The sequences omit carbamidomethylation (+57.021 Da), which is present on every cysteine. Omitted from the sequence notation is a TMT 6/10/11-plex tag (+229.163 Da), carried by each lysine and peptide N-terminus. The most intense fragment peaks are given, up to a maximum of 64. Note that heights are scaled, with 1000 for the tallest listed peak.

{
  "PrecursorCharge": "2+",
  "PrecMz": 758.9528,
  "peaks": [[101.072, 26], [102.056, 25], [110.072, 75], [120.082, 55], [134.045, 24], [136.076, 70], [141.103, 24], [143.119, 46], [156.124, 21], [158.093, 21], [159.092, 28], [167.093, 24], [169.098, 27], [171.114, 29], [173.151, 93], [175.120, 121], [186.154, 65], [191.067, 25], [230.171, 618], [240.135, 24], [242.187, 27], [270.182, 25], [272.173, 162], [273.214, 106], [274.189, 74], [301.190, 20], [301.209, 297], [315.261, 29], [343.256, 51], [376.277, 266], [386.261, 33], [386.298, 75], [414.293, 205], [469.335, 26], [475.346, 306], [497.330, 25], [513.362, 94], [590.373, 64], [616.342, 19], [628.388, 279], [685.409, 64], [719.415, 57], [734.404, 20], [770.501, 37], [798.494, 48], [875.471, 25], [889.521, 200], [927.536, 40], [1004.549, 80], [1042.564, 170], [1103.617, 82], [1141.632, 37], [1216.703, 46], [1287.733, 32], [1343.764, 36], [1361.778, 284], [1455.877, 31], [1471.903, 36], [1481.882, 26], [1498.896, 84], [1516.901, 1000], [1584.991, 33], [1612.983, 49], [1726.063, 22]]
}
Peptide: AIVDGLEDVK (high)
Modifications: only the fixed ones
Molecular formula: C62[13C]8H119N13[15N]2O21
Mass error: -0.2 ppm
Explained intensity: 69%
Bonds covered: 9 of 9
Order not shown by the fragments: none
Matched peaks:
y_1 +K	376.277
y_2 +V	475.346
y_3 +D	590.373
y_4 +E	719.415
y_6 +GL	889.521
y_7 +D	1004.549
y_8 +V	1103.617
y_9 +I	1216.703
b_1 +A	301.209
b_2 +I	414.293
b_3 +V	513.362
b_4 +D	628.388
b_5 +G	685.409
b_6 +L	798.494
b_7 +E	927.536
b_8 +D	1042.564
b_9 +V	1141.632
a_1	273.214
a_2	386.298
a_6	770.501
parent	1516.901
internal GL-CO	143.119
internal GL	171.114
imm(E)	102.056
cleaved tag	230.171

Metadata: Sample species: Cupriavidus necator H16. Sample conditions: strain: H16; material: cells. Digestion: trypsin. The instrument used was Q Exactive. The software merged each recognised isotope cluster into one peak at charge 1.